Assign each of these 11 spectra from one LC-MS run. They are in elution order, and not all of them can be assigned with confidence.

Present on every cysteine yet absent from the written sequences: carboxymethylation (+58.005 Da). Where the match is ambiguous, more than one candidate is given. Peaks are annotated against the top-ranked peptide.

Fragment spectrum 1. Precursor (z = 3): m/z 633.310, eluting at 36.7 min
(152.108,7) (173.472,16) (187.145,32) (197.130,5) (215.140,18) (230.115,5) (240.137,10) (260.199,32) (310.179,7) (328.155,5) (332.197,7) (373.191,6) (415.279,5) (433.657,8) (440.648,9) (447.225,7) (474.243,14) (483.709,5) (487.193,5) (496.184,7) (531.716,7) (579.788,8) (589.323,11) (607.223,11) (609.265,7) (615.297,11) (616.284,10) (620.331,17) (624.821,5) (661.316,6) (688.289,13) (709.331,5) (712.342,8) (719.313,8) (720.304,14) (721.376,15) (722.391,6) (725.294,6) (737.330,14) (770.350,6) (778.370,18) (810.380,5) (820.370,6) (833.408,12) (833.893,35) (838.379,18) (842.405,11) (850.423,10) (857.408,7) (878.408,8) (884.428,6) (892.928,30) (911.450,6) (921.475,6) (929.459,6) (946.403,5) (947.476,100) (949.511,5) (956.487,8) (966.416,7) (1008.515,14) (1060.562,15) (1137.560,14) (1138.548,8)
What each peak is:
y2+	260.199
y6+	620.331
y7+	721.376
y8+	850.423
y9+	947.476
y9++	474.243
y10+	1060.562
y14++	778.370
y15++	842.405
y16++	892.928
b2+	215.140
b7+	838.379
y9-H2O+	929.459
y13-NH3++	712.342
y15-NH3++	833.893
b2-H2O+	197.130
b7-H2O+	820.370
a2+	187.145
a7+	810.380
internal TQ	230.115
internal PET	328.155
internal DQDH	496.184
Best candidate: LTQDQDHLPETSGTDIK
Certainty: 99%
Alternative assignments: none in contention
Modified residues: none | Backbone bonds with an ion: 9 of 16
Apparently also in the isolation window: KESYSVYVYK, charge 2, m/z 633.32; its peaks: y2+ 310.179, b7+ 857.408, y7+ 921.475, b8+ 956.487, y8+ 1008.515, y9+ 1137.560

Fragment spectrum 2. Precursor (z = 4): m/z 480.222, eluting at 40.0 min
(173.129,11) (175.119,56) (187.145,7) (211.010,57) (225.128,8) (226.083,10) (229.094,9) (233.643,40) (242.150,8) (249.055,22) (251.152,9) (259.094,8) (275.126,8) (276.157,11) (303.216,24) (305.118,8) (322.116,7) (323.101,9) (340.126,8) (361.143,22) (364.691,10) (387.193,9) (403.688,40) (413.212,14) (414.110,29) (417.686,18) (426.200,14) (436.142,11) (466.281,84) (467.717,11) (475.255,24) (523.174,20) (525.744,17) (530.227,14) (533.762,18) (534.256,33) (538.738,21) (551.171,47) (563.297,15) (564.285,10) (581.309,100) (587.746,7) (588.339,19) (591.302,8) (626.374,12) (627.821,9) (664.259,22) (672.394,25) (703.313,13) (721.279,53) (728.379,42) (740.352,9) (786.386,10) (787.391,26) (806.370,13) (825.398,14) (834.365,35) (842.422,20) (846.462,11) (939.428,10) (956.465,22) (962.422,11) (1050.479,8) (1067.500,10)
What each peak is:
y1+	175.119
y2+	303.216
y3+	466.281
y3++	233.643
y4+	581.309
y5+	728.379
y5++	364.691
y6+	842.422
y7+	956.465
y10++	627.821
b3+	414.110
b4+	551.171
b5+	664.259
b6+	721.279
b6++	361.143
b7+	834.365
b7++	417.686
b8+	962.422
b9++	538.738
y3-NH3++	225.128
y4-H2O+	563.297
y4-NH3+	564.285
y6-NH3+	825.398
y8-NH3+	1067.500
y8-H2O++	533.762
y8-NH3++	534.256
b9-NH3++	530.227
a2+	249.055
a4+	523.174
a7+	806.370
internal NN	229.094
internal IQ	242.150
internal HL	251.152
internal HH	275.126
internal CHH	436.142
Best candidate: DCHHLGIQNNFDYKR
Certainty: 99%
Alternative assignments: none in contention
Modified residues: only the fixed ones | Backbone bonds with an ion: 12 of 14

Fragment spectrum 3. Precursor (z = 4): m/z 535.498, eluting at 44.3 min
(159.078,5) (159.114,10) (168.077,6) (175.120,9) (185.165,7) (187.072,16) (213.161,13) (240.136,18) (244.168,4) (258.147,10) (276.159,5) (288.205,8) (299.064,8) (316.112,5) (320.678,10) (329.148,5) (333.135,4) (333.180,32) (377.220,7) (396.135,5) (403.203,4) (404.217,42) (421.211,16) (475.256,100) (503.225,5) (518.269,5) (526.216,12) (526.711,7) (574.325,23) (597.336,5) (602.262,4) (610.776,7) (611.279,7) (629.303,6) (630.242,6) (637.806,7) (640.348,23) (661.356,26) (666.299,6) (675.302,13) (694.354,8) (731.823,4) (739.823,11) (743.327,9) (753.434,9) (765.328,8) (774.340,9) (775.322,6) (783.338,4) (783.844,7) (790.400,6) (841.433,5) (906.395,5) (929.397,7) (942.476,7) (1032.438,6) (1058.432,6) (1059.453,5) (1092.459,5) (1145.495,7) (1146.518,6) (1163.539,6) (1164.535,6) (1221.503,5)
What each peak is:
y2+	276.159
y3+	333.180
y4+	404.217
y5+	475.256
y6+	574.325
y7+	661.356
y8+	790.400
b2+	258.147
b3+	421.211
b4+	518.269
b9+	1163.539
b10++	610.776
b11++	675.302
b12++	739.823
b13++	783.338
b2-H2O+	240.136
b3-H2O+	403.203
b8-H2O+	1032.438
b10-NH3++	602.262
b11-H2O++	666.299
b13-H2O++	774.340
internal GE-CO	159.078
internal GE	187.072
internal AAGE	329.148
internal PCH	396.135
internal PCHSF	630.242
internal PCHSFI	743.327
b10++ isotope	611.279
b13++ isotope	783.844
b9+ isotope	1164.535
Best candidate: EKYPCHSFIGEESVAAGEK
Certainty: 99%
Alternative assignments: none in contention
Modified residues: only the fixed ones | Backbone bonds with an ion: 12 of 18

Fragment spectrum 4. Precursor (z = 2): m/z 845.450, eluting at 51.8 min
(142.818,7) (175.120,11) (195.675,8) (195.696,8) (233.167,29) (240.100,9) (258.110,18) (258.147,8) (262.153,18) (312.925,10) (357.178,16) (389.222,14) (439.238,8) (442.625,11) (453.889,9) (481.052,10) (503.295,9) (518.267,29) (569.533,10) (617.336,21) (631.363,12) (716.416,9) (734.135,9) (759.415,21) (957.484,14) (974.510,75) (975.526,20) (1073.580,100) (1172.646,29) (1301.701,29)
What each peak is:
y1+	175.120
y2+	262.153
y5+	503.295
y6+	631.363
y7+	759.415
y9+	974.510
y10+	1073.580
y11+	1172.646
y12+	1301.701
b3+	389.222
b4+	518.267
b5+	617.336
y9-NH3+	957.484
a2+	233.167
internal QE-H2O	240.100
internal QE	258.110
internal AVS	258.147
internal QEV	357.178
Best candidate: FIQEVVQSQQAAVSR
Certainty: 99%
Alternative assignments: none in contention
Modified residues: none | Backbone bonds with an ion: 9 of 14

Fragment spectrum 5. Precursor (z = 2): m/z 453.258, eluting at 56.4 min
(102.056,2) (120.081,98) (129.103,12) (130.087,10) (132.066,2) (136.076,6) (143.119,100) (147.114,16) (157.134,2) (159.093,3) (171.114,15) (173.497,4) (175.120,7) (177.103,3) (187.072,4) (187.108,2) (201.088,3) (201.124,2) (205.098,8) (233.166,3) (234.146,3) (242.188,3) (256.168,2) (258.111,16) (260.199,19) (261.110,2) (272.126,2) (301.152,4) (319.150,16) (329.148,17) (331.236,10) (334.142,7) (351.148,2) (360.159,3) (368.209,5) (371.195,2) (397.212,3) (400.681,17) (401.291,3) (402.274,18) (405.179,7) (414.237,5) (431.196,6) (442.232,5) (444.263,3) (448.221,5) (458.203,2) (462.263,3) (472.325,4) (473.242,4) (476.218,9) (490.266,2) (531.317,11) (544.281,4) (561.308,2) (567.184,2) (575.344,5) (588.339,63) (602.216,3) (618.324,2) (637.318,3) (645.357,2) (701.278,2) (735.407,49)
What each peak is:
y1+	147.114
y2+	260.199
y3+	331.236
y4+	402.274
y5+	531.317
y6+	588.339
y7+	735.407
y7++	368.209
b2+	171.114
y1-H2O+	129.103
y1-NH3+	130.087
y2-H2O+	242.188
a2+	143.119
internal FG-CO	177.103
internal GE	187.072
internal EA	201.088
internal FG	205.098
internal AAL	256.168
internal GEA	258.111
internal EAA	272.126
internal GEAA	329.148
internal FGE	334.142
internal FGEA	405.179
Imm-E	102.056
Imm-F	120.081
Best candidate: GLFGEAALK
Certainty: 99%
Alternative assignments: none in contention
Modified residues: none | Backbone bonds with an ion: 7 of 8

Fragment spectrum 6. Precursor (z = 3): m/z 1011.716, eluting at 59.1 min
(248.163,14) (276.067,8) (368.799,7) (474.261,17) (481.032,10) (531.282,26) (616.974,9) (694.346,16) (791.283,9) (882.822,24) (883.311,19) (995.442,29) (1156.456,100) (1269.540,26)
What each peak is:
y2+	248.163
y4+	474.261
y5+	531.282
y6+	694.346
y9+	995.442
y10+	1156.456
y11+	1269.540
b16++	882.822
internal NC	276.067
Best candidate: DKEDDGGEDDDANCNLICGDEYGPETK
Certainty: 90%
Alternative assignments: none in contention
Modified residues: only the fixed ones | Backbone bonds with an ion: 7 of 26

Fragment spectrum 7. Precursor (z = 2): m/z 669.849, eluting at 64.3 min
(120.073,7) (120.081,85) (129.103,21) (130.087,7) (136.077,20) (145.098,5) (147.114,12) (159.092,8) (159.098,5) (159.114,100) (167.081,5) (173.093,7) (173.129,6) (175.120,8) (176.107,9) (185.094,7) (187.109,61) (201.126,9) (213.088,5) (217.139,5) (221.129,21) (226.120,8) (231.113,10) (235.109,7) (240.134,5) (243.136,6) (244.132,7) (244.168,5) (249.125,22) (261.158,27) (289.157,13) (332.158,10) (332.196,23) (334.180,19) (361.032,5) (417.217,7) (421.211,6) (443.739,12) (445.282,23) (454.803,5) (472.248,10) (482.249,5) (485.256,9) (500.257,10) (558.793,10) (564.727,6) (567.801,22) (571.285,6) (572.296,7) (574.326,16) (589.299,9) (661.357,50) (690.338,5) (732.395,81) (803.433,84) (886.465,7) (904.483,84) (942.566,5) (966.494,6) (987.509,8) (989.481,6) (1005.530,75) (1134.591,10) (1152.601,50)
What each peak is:
y1+	147.114
y2+	261.158
y3+	332.196
y4+	445.282
y5+	574.326
y6+	661.357
y7+	732.395
y8+	803.433
y9+	904.483
y10+	1005.530
y11+	1152.601
b2+	187.109
b3+	334.180
y1-H2O+	129.103
y1-NH3+	130.087
y2-NH3+	244.132
y9-H2O+	886.465
y9-H2O++	443.739
y11-H2O+	1134.591
y11-H2O++	567.801
b4-H2O+	417.217
b6-H2O+	589.299
a2+	159.114
internal TA-CO	145.098
internal TA	173.093
internal FT-CO	221.129
internal FT-H2O	231.113
internal EL	243.136
internal FT	249.125
internal FTTA	421.211
Imm-F	120.081
Best candidate: SVFTTAASELANK
Certainty: 99%
Alternative assignments: none in contention
Modified residues: none | Backbone bonds with an ion: 11 of 12

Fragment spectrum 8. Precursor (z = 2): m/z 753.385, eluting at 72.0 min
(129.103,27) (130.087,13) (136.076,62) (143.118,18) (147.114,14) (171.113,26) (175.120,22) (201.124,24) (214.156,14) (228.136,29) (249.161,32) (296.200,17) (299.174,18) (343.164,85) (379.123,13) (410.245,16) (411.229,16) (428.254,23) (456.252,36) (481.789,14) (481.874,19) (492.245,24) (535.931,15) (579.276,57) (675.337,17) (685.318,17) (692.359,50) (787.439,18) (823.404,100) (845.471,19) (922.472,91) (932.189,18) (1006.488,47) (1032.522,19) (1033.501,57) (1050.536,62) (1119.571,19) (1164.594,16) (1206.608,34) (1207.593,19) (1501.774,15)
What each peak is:
y1+	147.114
y5+	492.245
y6+	579.276
y7+	692.359
y8+	823.404
y9+	922.472
y10+	1050.536
b3+	228.136
b4+	343.164
b5+	456.252
y1-H2O+	129.103
y1-NH3+	130.087
y7-NH3+	675.337
y10-H2O+	1032.522
y10-NH3+	1033.501
a5+	428.254
internal GL-CO	143.118
internal GL	171.113
internal LS	201.124
Best candidate: GGLDIQVMLSGSNSK
Certainty: 99%
Alternative assignments: none in contention
Modified residues: none | Backbone bonds with an ion: 9 of 14

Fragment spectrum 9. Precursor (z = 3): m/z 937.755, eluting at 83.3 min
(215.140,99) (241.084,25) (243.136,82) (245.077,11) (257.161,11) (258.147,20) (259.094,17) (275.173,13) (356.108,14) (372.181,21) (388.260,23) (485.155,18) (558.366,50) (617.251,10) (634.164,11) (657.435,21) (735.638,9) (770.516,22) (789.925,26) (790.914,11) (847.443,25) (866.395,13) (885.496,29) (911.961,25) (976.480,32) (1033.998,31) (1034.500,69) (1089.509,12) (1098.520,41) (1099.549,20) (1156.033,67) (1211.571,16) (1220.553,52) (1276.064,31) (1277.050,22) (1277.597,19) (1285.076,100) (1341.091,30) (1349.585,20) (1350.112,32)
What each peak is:
y2+	275.173
y3+	388.260
y5+	558.366
y6+	657.435
y7+	770.516
y14++	789.925
y15++	847.443
y16++	911.961
y17++	976.480
y18++	1033.998
y19++	1098.520
y20++	1156.033
y21++	1220.553
y22++	1285.076
b2+	243.136
b3+	372.181
y2-H2O+	257.161
y2-NH3+	258.147
y19-H2O++	1089.509
y22-H2O++	1276.064
y23-NH3++	1341.091
a2+	215.140
internal EE-H2O	241.084
internal ED	245.077
internal EE	259.094
y18++ isotope	1034.500
Best candidate: LEEEDEDEEDGERGCTFLVGLIQK
Certainty: 99%
Alternative assignments: none in contention
Modified residues: only the fixed ones | Backbone bonds with an ion: 14 of 23

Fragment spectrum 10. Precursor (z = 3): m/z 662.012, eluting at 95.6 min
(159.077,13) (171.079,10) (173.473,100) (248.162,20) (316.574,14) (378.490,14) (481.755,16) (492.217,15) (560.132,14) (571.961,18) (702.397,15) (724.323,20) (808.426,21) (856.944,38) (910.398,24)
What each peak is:
y2+	248.162
y6+	724.323
y7+	910.398
y14++	808.426
y15++	856.944
b2+	159.077
Best candidate: TGLPSALLAHIWSLCDTK
Certainty: 90%
Alternative assignments: none in contention
Modified residues: only the fixed ones | Backbone bonds with an ion: 6 of 17

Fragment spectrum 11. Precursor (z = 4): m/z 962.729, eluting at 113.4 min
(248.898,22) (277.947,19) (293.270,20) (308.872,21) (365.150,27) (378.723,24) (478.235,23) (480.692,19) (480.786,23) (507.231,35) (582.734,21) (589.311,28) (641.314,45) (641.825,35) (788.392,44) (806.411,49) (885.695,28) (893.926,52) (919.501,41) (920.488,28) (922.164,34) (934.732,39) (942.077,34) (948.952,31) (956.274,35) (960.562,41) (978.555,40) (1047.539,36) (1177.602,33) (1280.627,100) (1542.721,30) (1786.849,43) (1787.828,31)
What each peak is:
y3+	365.150
y4+	478.235
y11+	1280.627
y13+	1542.721
y15+	1786.849
y15++	893.926
b7+	806.411
b8+	919.501
b9+	1047.539
b7-H2O+	788.392
Best candidate: HLEEPLSLQELDTSSGVLLPFFDPDTNIVYLCGK
Certainty: 60%
Alternative assignments: none in contention

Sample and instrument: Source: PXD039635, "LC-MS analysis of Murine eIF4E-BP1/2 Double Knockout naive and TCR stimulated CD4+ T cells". Organism(s): Mus musculus. Proteomes of naive CD4+ T cells from eIF4E-BP1/2 double knockout and wild type mice are compared before and after 48 h TCR stimulation. The design tests the effect of loss of the eIF4E-binding proteins and of T cell stimulation. The sample: material: CD4+ T cells. Enzyme: trypsin. Spectra were acquired on Orbitrap Fusion.